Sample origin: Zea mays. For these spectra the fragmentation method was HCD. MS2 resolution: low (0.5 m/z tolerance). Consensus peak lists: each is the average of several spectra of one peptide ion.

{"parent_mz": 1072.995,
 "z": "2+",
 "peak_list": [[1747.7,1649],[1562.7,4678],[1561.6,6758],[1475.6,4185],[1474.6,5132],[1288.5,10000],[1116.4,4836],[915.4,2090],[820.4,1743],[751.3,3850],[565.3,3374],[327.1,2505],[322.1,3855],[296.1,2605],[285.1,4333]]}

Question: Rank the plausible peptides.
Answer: LGVGAWSWGDTTYWNEFR
Match probability: 99%

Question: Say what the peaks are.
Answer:
y2: 322.1
b4: 327.1
y4: 565.3
y5: 751.3
y8: 1116.4
y10: 1288.5
y11: 1474.6
y11 M+1: 1475.6
y12: 1561.6
y12 M+1: 1562.7
y13: 1747.7